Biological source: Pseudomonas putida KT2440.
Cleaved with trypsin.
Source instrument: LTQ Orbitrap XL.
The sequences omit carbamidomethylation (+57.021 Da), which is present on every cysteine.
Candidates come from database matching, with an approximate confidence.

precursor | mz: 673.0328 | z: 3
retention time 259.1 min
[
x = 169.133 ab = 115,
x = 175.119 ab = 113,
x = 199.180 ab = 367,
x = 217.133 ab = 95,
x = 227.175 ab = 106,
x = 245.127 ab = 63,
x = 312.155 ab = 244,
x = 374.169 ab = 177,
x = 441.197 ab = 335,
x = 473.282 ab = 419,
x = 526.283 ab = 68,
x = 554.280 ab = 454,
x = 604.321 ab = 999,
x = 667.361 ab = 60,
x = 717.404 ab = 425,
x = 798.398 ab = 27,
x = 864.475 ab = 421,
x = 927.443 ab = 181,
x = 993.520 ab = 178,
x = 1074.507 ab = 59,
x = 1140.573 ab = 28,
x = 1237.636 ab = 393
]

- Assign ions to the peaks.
  175.12	y1
473.28	y4
604.32	y5
717.40	y6
864.48	y7
993.52	y8
1140.57	y9
1237.64	y10
227.18	b2
667.36	b6
199.18	a2
217.13	int PF-CO
245.13	int PF
312.16	int PVD
374.17	int PFE
441.20	int PVDE
554.28	int PVDEL

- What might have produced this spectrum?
  1) LLPVDELPFEFLMNALR (confidence 99%)

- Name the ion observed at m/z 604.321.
  m/z 604.321 is y5: the last 5 residues (MNALR), charge 1+.

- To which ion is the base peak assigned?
  m/z 604.321 represents y5, namely the last 5 residues (MNALR), charge 1+.

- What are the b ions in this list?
  b2 and b6.

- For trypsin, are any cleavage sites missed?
  None.